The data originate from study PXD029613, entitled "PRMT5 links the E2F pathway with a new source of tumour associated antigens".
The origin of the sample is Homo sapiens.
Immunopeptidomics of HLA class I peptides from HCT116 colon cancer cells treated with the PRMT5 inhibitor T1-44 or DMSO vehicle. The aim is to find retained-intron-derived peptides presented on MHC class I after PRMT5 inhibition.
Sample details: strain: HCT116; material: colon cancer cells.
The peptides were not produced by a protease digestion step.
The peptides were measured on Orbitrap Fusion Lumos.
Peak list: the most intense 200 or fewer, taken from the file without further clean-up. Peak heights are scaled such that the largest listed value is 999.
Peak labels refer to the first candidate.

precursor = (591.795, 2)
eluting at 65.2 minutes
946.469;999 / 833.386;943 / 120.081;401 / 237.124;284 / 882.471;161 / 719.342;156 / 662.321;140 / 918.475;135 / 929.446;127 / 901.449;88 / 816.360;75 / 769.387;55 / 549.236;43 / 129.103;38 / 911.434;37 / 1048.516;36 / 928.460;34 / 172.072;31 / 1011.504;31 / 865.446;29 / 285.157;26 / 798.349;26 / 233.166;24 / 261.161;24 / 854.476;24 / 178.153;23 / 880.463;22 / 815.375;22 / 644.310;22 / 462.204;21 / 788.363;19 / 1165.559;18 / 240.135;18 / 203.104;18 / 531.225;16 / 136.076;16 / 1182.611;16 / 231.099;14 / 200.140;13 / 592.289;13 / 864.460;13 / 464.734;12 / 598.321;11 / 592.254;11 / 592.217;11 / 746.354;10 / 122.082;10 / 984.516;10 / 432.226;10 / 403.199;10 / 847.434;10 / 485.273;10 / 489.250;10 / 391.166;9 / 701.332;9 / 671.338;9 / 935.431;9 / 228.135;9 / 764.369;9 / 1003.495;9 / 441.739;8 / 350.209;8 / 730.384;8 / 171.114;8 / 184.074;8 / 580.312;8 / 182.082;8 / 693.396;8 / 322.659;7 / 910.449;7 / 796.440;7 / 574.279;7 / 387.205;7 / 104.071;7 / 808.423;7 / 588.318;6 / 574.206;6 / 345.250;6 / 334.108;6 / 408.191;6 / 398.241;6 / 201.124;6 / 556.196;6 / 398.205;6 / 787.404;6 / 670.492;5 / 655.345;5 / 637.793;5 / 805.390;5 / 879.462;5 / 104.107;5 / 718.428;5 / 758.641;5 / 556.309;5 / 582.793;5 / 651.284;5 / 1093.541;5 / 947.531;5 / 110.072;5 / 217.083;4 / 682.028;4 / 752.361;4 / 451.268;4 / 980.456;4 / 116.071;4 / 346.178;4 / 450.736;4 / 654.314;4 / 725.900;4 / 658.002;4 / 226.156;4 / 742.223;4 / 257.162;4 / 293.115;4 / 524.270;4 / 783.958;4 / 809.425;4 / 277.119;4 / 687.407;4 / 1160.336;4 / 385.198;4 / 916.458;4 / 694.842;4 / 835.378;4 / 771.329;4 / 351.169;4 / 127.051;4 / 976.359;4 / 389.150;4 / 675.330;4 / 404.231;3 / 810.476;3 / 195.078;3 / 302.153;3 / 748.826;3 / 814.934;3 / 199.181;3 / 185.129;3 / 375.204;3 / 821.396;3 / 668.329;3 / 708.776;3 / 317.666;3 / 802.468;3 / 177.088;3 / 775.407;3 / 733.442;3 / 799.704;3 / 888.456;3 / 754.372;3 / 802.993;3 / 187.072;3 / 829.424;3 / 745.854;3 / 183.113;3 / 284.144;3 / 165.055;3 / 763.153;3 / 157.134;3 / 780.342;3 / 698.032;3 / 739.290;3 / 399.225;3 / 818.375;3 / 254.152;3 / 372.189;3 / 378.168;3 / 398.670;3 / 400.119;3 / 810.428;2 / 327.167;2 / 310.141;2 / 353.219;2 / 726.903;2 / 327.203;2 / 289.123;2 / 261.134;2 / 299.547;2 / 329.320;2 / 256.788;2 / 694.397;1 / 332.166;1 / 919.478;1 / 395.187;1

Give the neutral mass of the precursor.
1181.575 Da, the result of (m/z minus 1.00728) times 2.

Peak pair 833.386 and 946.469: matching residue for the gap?
The difference is 113.083, which corresponds to leucine or isoleucine (L/I), residue mass 113.084.

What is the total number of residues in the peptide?
Its length is 11 residues.

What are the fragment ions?
120.08 imm. F | 171.11 internal LG | 172.07 internal GN | 183.11 internal SL-H2O | 187.07 internal DA | 200.14 internal NL-CO | 201.12 internal SL | 228.14 internal NL | 233.17 internal LF-CO | 237.12 y2 | 261.16 internal LF | 285.16 internal LGN | 322.66 b6-H2O++ | 327.17 b3-CH4SO | 334.11 internal M(+15.99)DA | 350.21 y3 | 351.17 b7-H2O++ | 372.19 internal SLGN | 375.20 internal NLF | 391.17 b3 | 398.21 b4-CH4SO | 398.24 internal LGNL | 408.19 b8-H2O++ | 432.23 internal GNLF | 462.20 b4 | 464.73 b9-H2O++ | 531.23 b5-H2O | 549.24 b5 | 582.79 parent-H2O++ | 598.32 b6-CH4SO | 644.31 b6-H2O | 655.35 b7-CH4SO | 662.32 b6 | 701.33 b7-H2O | 719.34 b7 | 769.39 b8-CH4SO | 775.41 y8-NH3 | 805.39 a8 | 815.38 b8-H2O | 816.36 b8-NH3 | 833.39 b8 | 882.47 b9-CH4SO | 918.48 a9 | 919.48 a9 iso1 | 928.46 b9-H2O | 929.45 b9-NH3 | 946.47 b9 | 1093.54 b10

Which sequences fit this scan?
KM(+15.99)DASLGNLFA
Confidence: 99%

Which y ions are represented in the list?
y2 and y3.

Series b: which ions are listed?
b3, b4, b5, b6, b7, b8, b9 and b10.

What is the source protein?
Protein FAM3C (FAM3C, Q92520), residues 30 to 40.